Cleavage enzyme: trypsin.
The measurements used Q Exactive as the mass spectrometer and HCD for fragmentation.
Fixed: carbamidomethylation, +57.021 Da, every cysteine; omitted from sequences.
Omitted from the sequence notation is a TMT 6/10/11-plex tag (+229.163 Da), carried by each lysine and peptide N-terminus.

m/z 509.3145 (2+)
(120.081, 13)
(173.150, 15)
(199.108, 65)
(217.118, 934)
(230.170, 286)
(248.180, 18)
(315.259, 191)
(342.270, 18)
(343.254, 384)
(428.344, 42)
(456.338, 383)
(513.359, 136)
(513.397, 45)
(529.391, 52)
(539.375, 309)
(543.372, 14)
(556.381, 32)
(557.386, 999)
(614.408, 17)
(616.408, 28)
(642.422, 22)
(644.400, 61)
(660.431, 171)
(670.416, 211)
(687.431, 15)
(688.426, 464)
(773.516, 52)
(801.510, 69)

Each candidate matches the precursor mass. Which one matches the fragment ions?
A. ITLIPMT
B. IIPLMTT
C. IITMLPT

The answer is C.

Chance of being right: 85%
Lower-ranked matches: ILTMIPT (10%)
Fragment assignments, taking the likeliest candidate: {"y2-H2O": 199.108, "y2": 217.118, "tag ion": 230.170, "a1": 315.259, "b1": 343.254, "a2": 428.344, "b2": 456.338, "a3": 529.391, "b3-H2O": 539.375, "b3": 557.386, "a4": 660.431, "b4-H2O": 670.416, "b4": 688.426, "a5": 773.516, "b5": 801.510}